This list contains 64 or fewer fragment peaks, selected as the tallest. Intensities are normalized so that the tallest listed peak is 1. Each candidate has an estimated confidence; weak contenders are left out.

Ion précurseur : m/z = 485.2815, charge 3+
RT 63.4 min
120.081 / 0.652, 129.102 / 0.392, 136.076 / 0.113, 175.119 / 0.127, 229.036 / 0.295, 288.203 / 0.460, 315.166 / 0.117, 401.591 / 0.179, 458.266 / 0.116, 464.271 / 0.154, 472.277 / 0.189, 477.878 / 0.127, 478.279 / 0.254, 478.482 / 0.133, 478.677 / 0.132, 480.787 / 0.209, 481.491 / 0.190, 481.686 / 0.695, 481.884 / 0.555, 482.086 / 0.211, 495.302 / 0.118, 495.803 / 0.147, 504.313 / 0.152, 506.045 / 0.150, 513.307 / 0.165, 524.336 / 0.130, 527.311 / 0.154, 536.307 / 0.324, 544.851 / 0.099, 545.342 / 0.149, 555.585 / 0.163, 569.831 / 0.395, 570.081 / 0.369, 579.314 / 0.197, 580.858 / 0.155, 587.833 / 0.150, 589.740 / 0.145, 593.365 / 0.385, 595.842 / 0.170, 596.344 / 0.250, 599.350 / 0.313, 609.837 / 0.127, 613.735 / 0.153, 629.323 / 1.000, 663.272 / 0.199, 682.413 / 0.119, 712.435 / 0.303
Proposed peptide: KQITQLLPEDLR
ID confidence: 90%
Could also be: -
Mods: none | Molecular formula: C64H112N18O20 | Intensity explained: 26% | Cleavages seen: 5 of 11 | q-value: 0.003 | From protein: 5'-deoxynucleotidase HDDC2 (HDDC2, Q7Z4H3) | Species: Homo sapiens | Precursor neutral mass: 1452.823 Da | Order taken from the database: K1-Q5, P8-D10
Assignments:
ion	m/z
b2-H2O++	120.081
y1	175.119
y2	288.203
y5++	315.166
b5	599.350
y5	629.323
b6	712.435

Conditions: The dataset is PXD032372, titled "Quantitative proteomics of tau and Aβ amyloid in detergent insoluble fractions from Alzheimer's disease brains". Sample organism: Homo sapiens. Sample details: material: frontal cortex; clinical group: Alzheimer's disease. Digestion: Lys-N. Fragmentation by HCD; spectra measured on Orbitrap Eclipse.